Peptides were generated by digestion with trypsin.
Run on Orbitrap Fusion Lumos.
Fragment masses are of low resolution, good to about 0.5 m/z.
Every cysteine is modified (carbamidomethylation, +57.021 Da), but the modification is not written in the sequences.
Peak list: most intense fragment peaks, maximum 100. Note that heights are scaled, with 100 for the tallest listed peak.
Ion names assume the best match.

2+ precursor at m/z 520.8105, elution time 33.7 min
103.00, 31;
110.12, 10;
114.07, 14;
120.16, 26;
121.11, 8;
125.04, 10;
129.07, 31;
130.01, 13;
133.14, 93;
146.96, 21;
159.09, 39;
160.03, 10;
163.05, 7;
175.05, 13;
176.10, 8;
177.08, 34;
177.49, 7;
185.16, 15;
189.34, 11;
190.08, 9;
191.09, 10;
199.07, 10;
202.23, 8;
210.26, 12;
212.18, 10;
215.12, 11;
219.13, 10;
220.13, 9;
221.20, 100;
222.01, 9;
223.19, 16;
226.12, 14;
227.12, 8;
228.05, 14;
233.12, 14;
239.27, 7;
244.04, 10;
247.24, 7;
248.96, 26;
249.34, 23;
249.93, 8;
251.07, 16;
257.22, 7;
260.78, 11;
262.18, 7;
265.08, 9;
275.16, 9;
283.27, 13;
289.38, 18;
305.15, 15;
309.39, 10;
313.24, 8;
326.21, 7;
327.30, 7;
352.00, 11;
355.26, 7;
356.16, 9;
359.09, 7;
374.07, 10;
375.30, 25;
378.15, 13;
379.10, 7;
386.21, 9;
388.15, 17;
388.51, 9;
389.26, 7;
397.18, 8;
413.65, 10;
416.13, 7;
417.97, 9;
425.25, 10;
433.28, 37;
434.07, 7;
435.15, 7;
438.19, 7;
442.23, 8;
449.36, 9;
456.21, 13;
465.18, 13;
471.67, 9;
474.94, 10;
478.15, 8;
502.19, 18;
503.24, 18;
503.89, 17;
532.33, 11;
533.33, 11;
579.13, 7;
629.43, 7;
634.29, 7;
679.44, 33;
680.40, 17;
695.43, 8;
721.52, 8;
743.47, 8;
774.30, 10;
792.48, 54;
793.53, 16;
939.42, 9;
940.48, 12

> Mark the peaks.
146.96 -> y1, 275.16 -> y2, 433.28 -> y4, 532.33 -> y5, 679.44 -> y6, 792.48 -> y7, 939.42 -> y8, 248.96 -> b2, 129.07 -> y1-H2O, 257.22 -> y2-H2O, 359.09 -> y3-NH3, 416.13 -> y4-NH3, 221.20 -> a2, 120.16 -> immonium F, 680.40 -> y6 M+1, 793.53 -> y7 M+1

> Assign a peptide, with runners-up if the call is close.
TFLFVGTKK
Probability: 0.99

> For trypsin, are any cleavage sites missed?
Number missed: 1, directly after K8.

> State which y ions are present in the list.
y1, y2, y4, y5, y6, y7 and y8.